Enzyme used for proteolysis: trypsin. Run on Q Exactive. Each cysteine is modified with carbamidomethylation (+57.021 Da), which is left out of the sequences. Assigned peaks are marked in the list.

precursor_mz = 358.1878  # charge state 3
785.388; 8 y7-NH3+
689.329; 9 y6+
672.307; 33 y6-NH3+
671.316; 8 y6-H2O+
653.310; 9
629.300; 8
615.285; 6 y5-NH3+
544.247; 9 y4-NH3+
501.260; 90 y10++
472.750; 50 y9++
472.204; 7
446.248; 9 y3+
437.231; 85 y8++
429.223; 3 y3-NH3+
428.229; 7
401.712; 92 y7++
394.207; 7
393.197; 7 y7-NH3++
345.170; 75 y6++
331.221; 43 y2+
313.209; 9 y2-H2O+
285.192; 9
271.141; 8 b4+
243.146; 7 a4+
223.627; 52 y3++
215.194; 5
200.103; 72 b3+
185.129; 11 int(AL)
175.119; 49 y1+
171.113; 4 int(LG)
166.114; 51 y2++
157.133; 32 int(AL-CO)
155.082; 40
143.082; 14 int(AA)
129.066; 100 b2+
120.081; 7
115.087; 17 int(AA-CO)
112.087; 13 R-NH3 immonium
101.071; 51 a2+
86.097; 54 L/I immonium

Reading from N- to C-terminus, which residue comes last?
Residue: arginine (R).

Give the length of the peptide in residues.
11 residues long.

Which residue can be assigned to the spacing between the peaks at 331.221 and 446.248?
The residue matching the gap of 115.027 is aspartate (D), residue mass 115.027.

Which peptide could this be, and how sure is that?
#1 AGAALGADDRR (very high)